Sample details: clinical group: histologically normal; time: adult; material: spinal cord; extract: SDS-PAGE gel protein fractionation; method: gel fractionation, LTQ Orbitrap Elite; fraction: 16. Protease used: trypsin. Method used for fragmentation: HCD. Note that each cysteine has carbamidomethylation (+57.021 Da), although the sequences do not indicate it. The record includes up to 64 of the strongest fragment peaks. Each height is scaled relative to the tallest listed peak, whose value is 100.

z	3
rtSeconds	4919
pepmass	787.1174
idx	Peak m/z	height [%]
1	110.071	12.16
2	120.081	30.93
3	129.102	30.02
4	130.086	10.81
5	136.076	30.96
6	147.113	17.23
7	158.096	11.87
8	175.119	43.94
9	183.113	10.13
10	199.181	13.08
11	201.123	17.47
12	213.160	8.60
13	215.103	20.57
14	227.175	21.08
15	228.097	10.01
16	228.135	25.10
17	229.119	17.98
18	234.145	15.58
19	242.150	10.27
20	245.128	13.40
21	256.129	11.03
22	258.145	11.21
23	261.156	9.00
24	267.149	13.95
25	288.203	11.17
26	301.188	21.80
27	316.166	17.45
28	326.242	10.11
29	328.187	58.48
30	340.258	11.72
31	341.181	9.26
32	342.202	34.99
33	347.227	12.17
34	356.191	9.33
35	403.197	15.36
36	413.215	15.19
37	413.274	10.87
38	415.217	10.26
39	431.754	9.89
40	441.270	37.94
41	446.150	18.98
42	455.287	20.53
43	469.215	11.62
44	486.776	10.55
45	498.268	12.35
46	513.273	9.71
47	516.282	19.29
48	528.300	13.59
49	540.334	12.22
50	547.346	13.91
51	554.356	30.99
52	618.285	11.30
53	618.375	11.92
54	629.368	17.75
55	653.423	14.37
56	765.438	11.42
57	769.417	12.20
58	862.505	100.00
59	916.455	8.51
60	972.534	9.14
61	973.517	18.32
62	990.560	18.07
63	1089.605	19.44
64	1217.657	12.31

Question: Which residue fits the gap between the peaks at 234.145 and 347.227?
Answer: They sit 113.082 apart, and that matches leucine or isoleucine (L/I) (residue mass 113.084).

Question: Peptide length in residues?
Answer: Its length is 22 residues.

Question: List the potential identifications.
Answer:
- VDLLLVMGTSLQVQPFASLISK, probability 0.99

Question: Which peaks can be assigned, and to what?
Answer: 120.081 [imm. F], 129.102 [y1-H2O], 130.086 [y1-NH3], 147.113 [y1], 215.103 [b2], 234.145 [y2], 316.166 [int PFA], 326.242 [int LLV], 328.187 [b3], 340.258 [int LLL], 342.202 [int DLL], 347.227 [y3], 356.191 [int QVQ], 403.197 [int PFAS], 413.274 [a4], 431.754 [y8++], 441.270 [b4], 455.287 [int DLLL], 486.776 [y9-H2O++], 516.282 [int PFASL], 547.346 [y5], 554.356 [b5], 618.375 [y6], 629.368 [int PFASLI], 653.423 [b6], 862.505 [y8], 990.560 [y9]

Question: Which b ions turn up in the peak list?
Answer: b2, b3, b4, b5 and b6.